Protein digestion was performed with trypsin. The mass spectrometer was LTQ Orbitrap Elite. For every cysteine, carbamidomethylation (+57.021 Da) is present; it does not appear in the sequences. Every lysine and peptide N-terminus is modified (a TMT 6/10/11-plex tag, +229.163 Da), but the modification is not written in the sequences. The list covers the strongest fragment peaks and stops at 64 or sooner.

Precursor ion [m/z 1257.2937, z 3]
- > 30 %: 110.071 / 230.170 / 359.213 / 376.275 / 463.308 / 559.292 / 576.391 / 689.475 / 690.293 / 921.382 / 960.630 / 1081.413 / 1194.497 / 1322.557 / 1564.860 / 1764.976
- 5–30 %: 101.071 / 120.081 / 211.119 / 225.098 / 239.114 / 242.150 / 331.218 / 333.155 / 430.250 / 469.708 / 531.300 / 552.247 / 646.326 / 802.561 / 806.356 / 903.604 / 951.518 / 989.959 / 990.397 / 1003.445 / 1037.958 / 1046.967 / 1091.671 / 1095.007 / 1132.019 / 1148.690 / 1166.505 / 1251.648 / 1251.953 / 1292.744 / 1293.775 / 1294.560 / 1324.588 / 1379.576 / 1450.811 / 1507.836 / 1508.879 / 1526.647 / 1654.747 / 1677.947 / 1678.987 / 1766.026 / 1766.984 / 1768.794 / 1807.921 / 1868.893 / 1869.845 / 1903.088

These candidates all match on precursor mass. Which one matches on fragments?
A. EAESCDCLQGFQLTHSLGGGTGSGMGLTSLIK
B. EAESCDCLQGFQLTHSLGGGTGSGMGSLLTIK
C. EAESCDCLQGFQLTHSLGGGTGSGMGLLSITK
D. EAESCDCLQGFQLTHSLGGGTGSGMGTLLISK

D; EAESCDCLQGFQLTHSLGGGTGSGMGTLLISK. Matched b and y ions: 27 for A, 26 for B, 26 for C and 30 for D.

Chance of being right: 0.99
Assigned peaks: y2 = 463.308; cleaved tag = 230.170; immonium H = 110.071; b6 = 921.382; y1 = 376.275; b7 = 1081.413; b9 = 1322.557; y3 = 576.391; b8 = 1194.497; b3 = 559.292; y15 = 1564.860; y4 = 689.475; y17 = 1764.976; y7 = 960.630; b1 = 359.213; b16++ = 1046.967; b10 = 1379.576; y5 = 802.561; y11 = 1292.744; b11 = 1526.647; immonium F = 120.081; b4 = 646.326; y18++ = 951.518; b2 = 430.250; b16-H2O++ = 1037.958; y16 = 1677.947; y9 = 1148.690; y14 = 1507.836; a8 = 1166.505; internal-TH = 239.114; a1 = 331.218; b5 = 806.356; internal-QGF = 333.155; immonium Q = 101.071; a9 = 1294.560; internal-HS = 225.098; y6 = 903.604; internal-LQ = 242.150; y13 = 1450.811; internal-TH-CO = 211.119; y8 = 1091.671; b18++ = 1132.019; b15++ = 1003.445; a3 = 531.300